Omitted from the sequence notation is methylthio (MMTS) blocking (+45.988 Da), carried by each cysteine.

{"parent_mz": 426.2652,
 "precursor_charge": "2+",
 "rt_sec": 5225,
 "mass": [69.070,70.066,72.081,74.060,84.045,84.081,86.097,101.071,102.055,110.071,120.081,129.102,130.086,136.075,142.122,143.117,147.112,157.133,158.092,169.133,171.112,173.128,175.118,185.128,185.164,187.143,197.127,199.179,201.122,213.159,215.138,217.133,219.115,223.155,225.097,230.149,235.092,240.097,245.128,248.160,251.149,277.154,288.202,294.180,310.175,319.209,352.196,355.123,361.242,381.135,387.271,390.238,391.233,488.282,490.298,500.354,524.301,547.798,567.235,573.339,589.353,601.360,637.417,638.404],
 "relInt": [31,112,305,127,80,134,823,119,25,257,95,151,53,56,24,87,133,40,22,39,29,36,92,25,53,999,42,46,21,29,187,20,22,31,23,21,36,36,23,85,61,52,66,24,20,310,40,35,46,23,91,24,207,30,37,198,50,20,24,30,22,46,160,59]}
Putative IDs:
1. TLLYLTK [95%]
Modifications: none
Formula: C41H70N8O11
Calculated monoisotopic mass: 850.5164 Da
Precursor error: -0.7 ppm
Matched intensity: 48%
Protein: Nucleolar pre-ribosomal-associated protein 1 (URB1, P34241)
Position in protein: 1161-1167
Neutral mass: 850.516 Da
Explained peaks: 147.11 -> y1 +K | 248.16 -> y2 +T | 361.24 -> y3 +L | 524.30 -> y4 +Y | 215.14 -> b2 +TL | 129.10 -> y1-H2O | 130.09 -> y1-NH3 | 230.15 -> y2-H2O | 197.13 -> b2-H2O | 74.06 -> a1 | 187.14 -> a2 | 277.15 -> internal-LY | 390.24 -> internal-LLY | 84.08 -> Imm-K-NH3 | 86.10 -> Imm-L/I | 136.08 -> Imm-Y

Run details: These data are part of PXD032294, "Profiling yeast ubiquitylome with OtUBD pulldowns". The sample analysed here came from Saccharomyces cerevisiae. Conditions of this sample: material: whole cell lysate, affinity pulldown eluate; medium: YPD; time: mid-exponential phase. Protease for the digest: trypsin. MS instrument: Q Exactive.